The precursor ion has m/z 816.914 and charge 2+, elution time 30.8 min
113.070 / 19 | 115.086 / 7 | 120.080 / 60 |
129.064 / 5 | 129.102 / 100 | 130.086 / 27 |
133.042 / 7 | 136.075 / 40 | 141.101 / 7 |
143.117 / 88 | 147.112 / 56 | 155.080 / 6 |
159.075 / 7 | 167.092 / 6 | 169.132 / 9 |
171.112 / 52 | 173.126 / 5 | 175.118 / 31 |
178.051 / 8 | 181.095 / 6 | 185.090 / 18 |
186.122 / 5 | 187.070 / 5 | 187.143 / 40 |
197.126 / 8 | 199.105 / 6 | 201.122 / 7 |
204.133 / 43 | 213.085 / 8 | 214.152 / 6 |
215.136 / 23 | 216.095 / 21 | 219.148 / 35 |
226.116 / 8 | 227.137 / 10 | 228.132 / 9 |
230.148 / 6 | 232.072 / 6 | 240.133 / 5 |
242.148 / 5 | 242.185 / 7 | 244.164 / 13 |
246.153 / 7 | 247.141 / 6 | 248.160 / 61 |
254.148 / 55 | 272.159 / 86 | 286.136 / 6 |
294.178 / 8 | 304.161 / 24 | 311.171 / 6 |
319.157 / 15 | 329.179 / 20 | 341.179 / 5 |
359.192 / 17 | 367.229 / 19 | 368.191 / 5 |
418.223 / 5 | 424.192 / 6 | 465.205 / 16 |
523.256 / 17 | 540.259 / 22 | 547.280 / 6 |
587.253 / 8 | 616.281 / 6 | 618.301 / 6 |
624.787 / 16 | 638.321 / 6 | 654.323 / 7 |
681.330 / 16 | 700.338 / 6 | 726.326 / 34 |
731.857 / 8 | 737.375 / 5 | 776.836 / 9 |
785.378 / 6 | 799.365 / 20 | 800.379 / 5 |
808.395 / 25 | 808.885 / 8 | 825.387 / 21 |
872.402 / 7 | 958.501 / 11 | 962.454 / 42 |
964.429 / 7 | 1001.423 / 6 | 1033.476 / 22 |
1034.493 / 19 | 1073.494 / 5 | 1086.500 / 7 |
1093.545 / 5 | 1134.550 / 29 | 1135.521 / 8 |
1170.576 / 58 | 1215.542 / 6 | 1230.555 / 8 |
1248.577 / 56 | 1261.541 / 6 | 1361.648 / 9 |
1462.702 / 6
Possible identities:
#1 GITINTAHVE[+57.0215]YETK, probability 90%
Backbone bonds with an ion: 11 of 13; Protein: Elongation factor Tu, chloroplastic (tufA, A0T0K6); Location: 60-73; Protein's organism: Phaeodactylum tricornutum; Observed mass: 1631.813 Da; Stretches of unproven order: G1-I2, Y11-E12
Ions assigned: 147.112 -> y1 | 248.160 -> y2 | 540.259 -> y4 | 726.326 -> y5 | 825.387 -> y6 | 962.454 -> y7 | 1033.476 -> y8 | 1134.550 -> y9 | 1248.577 -> y10 | 624.787 -> y10^2 | 1361.648 -> y11 | 681.330 -> y11^2 | 1462.702 -> y12 | 731.857 -> y12^2 | 171.112 -> b2 | 272.159 -> b3 | 1093.545 -> b10 | 547.280 -> b10^2 | 129.102 -> y1-H2O | 130.086 -> y1-NH3 | 230.148 -> y2-H2O | 359.192 -> y3-H2O | 1230.555 -> y10-H2O | 616.281 -> y10-NH3^2 | 254.148 -> b3-H2O | 367.229 -> b4-H2O | 143.117 -> a2 | 244.164 -> a3 | 808.395 -> precursor-NH3^2 | 187.143 -> internal-IT-CO | 197.126 -> internal-IT-H2O | 215.136 -> internal-IT | 216.095 -> internal-NT | 228.132 -> internal-IN | 286.136 -> internal-VE[+57.0215] | 311.171 -> internal-TIN-H2O | 329.179 -> internal-TIN | 424.192 -> internal-NTAH | 136.075 -> immonium Y

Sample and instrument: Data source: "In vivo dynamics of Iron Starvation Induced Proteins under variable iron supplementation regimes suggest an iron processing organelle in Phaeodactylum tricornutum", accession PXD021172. The sample analysed here came from Phaeodactylum tricornutum. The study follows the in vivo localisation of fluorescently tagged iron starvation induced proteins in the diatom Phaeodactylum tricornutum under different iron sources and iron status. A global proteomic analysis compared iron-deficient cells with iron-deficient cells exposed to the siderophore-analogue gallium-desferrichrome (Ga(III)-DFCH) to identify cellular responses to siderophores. Experimental condition: material: cells. The peptides come from proteins digested with trypsin. Source instrument: Q Exactive Plus.